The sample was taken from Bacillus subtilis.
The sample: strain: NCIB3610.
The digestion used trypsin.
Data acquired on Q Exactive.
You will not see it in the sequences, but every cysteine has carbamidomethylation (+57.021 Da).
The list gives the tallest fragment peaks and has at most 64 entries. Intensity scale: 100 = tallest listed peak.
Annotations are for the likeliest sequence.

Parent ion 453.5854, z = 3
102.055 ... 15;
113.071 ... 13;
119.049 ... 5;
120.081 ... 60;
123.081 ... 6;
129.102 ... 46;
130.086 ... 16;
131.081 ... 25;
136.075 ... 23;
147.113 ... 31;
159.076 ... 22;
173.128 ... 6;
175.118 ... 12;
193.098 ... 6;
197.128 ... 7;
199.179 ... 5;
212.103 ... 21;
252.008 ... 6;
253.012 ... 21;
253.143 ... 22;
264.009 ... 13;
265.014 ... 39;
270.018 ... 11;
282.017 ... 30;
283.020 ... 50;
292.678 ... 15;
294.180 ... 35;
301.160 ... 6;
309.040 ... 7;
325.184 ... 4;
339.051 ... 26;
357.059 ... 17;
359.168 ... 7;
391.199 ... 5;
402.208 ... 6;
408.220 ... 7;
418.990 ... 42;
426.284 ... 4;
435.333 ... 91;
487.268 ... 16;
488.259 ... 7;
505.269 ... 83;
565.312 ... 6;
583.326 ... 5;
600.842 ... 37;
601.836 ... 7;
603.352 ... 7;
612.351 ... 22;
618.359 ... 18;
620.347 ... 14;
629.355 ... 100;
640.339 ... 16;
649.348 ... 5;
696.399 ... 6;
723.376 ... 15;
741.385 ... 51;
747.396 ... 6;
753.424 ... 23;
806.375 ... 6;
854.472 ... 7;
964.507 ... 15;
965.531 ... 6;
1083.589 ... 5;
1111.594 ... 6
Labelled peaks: y1 at 147.113 | y2 at 294.180 | y3 at 408.220 | y4 at 505.269 | y4^2+ at 253.143 | y5 at 618.359 | y6 at 747.396 | y10^2+ at 600.842 | y11^2+ at 629.355 | b2 at 159.076 | b4 at 402.208 | b6 at 612.351 | b7 at 741.385 | b8 at 854.472 | y1-H2O at 129.102 | y1-NH3 at 130.086 | y3-NH3 at 391.199 | y4-H2O at 487.268 | y4-NH3 at 488.259 | y11-H2O^2+ at 620.347 | b4-NH3^2+ at 193.098 | b7-H2O at 723.376 | a2 at 131.081 | internal PN at 212.103 | internal GSR at 301.160 | internal LPN at 325.184 | internal PNF at 359.168 | imm(E) at 102.055 | imm(F) at 120.081
Candidates: {"TGSRPIELPNFK": "confident"}
PTMs: none
Precursor mass error: -0.8 ppm
Explained intensity: 56%
Bonds covered: 9 of 11
Organism: Bacillus subtilis
Termini: one end was not made by the enzyme
Order not shown by the fragments: S3-R4, P5-I6